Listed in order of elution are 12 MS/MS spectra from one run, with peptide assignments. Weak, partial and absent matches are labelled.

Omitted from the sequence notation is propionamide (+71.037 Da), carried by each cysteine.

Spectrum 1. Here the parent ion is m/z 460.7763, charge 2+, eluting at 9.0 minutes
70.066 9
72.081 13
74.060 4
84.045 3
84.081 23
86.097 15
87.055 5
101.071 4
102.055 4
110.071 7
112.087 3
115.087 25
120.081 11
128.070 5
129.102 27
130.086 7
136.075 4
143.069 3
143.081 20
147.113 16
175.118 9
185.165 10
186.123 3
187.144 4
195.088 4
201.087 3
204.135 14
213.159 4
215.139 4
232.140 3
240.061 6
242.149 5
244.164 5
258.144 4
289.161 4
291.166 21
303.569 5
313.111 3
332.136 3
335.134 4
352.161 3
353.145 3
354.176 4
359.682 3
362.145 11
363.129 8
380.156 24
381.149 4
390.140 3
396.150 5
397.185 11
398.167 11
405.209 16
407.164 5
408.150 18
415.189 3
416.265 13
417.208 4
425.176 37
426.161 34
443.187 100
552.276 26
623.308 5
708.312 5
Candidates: not identified

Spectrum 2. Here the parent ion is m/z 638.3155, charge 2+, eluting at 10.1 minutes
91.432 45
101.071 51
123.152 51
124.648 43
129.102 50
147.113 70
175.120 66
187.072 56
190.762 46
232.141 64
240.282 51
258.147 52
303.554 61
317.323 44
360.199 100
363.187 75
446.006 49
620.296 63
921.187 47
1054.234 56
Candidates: none found

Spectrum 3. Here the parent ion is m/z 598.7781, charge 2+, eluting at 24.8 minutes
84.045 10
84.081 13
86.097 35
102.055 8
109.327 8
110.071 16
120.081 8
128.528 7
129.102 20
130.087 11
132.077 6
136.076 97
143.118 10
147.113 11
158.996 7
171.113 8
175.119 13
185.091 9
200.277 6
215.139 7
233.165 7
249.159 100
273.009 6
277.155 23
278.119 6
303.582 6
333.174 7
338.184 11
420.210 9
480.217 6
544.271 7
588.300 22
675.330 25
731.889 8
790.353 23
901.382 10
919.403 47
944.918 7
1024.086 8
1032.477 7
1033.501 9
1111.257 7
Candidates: unknown

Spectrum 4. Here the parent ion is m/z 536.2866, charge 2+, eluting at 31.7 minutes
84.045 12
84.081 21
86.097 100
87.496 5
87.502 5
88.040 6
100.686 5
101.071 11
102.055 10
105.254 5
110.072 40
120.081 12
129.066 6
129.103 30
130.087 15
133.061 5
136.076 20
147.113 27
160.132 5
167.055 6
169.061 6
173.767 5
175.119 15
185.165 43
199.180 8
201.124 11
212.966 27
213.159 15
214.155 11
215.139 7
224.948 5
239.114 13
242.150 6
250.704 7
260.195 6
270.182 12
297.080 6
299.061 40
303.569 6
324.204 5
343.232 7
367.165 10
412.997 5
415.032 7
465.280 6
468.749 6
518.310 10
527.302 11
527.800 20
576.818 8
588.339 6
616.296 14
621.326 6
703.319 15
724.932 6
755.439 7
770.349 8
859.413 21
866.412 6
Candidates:
1) VLGVSPDEQK, 0.80
Marked peaks: L/I immonium (86.10); a2 (185.17); y1-H2O (129.10); y1 (147.11); y8 (859.41); K-NH3 immonium (84.08); y6 (703.32); y1-NH3 (130.09); b2 (213.16); y5 (616.30); E-H2O immonium (84.05); b3 (270.18); Q immonium (101.07); E immonium (102.06); D immonium (88.04)

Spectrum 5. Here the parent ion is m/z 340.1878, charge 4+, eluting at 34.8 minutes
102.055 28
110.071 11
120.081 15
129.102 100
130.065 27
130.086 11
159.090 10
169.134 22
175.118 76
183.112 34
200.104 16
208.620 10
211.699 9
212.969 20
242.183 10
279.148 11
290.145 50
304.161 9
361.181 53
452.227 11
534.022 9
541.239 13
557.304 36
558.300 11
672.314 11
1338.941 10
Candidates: none found

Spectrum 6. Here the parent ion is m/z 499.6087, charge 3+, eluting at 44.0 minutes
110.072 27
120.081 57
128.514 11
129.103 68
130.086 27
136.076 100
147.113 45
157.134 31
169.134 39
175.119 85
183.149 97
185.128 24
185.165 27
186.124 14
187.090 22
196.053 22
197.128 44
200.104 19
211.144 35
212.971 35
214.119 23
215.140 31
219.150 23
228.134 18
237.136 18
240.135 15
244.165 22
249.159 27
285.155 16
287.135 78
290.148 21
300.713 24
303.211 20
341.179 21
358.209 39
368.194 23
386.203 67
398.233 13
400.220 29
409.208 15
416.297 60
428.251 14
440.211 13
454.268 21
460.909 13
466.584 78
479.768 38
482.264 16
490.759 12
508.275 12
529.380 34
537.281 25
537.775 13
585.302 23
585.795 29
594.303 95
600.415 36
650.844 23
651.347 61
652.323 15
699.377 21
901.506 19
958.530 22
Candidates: not identified

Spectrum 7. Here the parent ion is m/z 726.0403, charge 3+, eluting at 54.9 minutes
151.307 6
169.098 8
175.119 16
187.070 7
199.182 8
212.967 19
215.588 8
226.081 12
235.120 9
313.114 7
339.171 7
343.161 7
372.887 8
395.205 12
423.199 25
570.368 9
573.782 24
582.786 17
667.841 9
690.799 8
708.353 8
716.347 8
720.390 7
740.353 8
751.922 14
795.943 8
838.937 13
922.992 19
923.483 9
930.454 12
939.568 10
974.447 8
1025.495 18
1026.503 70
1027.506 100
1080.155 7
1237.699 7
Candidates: no reliable match

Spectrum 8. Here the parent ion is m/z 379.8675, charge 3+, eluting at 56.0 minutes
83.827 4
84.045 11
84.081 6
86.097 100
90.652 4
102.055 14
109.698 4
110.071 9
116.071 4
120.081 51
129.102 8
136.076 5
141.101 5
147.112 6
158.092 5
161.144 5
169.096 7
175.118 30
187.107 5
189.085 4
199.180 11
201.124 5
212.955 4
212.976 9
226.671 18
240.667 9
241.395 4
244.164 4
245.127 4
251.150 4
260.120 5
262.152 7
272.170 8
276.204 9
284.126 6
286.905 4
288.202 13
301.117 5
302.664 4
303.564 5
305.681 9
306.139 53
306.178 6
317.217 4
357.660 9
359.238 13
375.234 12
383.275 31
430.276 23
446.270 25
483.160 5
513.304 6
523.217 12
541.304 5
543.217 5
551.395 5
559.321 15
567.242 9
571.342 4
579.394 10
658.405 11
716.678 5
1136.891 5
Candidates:
1) LHYMFSALR, 0.85
Elemental formula: C53H80N14O12S
Precursor mass error: +0.5 ppm
Organism: Bos taurus
Order taken from the database: L1-H2, Y3-F5
Marked peaks: L/I immonium (86.10); F immonium (120.08); y1 (175.12); y4 (446.27); y3 (359.24); y2 (288.20); H immonium (110.07); y1-NH3 (158.09); Y immonium (136.08); b2 (251.15)
Likely also present: LRLPVEAALR, 3+, precursor 379.91. Ions: b3 (383.28); y4 (430.28); y5 (559.32); b5 (579.39)

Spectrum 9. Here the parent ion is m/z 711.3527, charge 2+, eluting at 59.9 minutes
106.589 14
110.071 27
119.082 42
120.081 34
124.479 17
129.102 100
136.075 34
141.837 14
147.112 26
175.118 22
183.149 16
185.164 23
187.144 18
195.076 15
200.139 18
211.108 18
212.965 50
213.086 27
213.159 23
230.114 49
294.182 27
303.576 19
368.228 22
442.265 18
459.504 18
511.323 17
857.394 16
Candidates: unassigned

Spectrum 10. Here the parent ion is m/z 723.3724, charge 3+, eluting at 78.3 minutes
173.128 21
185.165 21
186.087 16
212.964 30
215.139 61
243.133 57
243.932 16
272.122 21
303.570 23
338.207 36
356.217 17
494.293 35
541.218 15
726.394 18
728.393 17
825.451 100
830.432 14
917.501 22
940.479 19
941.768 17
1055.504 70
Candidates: no peptide assigned
A peptide near this m/z would explain some peaks: EILVGDVGQTVDDPYATFVK, 3+, precursor 722.70. Ions: b2 (243.13); b3 (356.22); y6 (728.39); y7 (825.45); y8 (940.48); y9 (1055.50)

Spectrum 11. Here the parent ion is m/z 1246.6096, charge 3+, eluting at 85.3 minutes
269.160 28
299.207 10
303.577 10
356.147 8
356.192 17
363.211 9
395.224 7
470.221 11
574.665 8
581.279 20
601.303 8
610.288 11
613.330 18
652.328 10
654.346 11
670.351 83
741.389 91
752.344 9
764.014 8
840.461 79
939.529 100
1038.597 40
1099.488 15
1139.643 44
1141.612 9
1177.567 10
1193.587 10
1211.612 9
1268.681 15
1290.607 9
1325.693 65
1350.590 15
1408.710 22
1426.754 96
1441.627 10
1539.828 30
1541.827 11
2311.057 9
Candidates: not identified

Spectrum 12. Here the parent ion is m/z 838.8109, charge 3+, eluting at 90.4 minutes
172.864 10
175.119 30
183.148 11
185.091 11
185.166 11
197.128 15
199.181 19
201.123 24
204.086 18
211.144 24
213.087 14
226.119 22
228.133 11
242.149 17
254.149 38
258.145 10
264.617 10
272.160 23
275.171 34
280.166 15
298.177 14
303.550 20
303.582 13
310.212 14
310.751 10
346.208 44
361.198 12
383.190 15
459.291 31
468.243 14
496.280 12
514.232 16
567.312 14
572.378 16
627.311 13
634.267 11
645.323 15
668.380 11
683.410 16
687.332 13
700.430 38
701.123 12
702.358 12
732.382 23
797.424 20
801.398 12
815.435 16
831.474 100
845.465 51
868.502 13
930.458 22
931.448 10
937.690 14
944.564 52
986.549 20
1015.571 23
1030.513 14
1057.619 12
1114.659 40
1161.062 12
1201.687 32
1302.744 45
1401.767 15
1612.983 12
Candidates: no peptide assigned

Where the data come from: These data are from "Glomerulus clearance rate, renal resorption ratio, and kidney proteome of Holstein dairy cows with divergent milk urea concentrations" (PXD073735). The analysed material came from Bos taurus. Sample details: strain: German Holstein; material: kidney cortex and medulla; medium: total mixed ration, 15% crude protein. Proteins were proteolysed with trypsin. MS instrument: Q Exactive HF.